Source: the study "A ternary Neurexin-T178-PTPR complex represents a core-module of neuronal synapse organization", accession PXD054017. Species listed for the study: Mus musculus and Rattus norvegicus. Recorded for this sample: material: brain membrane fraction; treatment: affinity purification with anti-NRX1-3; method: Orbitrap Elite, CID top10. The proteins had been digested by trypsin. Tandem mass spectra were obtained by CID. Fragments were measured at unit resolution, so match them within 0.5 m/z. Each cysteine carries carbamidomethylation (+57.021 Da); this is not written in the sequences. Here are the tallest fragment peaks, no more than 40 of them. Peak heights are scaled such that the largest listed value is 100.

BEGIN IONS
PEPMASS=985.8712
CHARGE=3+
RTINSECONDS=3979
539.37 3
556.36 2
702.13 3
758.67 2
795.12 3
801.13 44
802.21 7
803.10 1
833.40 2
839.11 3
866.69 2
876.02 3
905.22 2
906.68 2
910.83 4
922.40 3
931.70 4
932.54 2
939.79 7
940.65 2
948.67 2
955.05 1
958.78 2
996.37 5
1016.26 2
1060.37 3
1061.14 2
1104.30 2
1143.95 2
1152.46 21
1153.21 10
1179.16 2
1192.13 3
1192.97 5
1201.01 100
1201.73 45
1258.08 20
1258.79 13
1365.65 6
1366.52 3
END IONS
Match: LLSQNPPSQIFQSLSGNGRPLQPLAHR (99%)
Modified residues: none; Chemical formula: C130H211N41O38; Error: +2.7 ppm; Explained intensity: 65%; Bonds covered: 9 of 26; Residues whose order the peaks leave open: L1-Q4, P7-Q9, F11-L14, S15-G16, G18-R19, P20-R27
Fragment assignments:
539.37 → b5-NH3
556.36 → b5
702.13 → y13++
801.13 → y22+++
906.68 → b17++
931.70 → y8
932.54 → y8 isotope
939.79 → y17++
996.37 → y18++
1152.46 → y21++
1201.01 → y22++
1258.08 → y23++
1258.79 → y11